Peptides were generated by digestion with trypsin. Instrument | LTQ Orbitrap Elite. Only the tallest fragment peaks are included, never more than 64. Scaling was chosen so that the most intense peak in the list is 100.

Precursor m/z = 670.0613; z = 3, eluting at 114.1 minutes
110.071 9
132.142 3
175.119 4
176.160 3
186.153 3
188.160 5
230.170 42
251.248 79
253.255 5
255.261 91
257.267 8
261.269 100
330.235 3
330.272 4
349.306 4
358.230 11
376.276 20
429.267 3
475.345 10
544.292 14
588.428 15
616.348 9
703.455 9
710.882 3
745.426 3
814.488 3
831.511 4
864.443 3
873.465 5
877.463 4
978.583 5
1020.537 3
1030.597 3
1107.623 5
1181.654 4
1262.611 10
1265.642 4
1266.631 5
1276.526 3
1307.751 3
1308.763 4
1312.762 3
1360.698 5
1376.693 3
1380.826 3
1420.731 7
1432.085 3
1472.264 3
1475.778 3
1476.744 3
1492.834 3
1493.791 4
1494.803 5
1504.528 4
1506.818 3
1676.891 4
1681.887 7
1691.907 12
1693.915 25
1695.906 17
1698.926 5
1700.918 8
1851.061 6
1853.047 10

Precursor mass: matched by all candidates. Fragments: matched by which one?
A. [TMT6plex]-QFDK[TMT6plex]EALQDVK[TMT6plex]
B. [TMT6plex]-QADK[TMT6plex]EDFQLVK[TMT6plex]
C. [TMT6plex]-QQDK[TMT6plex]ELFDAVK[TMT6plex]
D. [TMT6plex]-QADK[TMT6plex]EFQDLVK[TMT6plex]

Choice D ([TMT6plex]-QADK[TMT6plex]EFQDLVK[TMT6plex]).

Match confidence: 99%
Annotated peaks: intact tag at 230.170, y1 at 376.276, y3 at 588.428, b3 at 544.292, b1 at 358.230, y2 at 475.345, y4 at 703.455, b8 at 1420.731, y7 at 1107.623, y6 at 978.583, y5 at 831.511, y5-NH3 at 814.488, b5 at 1030.597, b8^2 at 710.882, b2 at 429.267, a1 at 330.235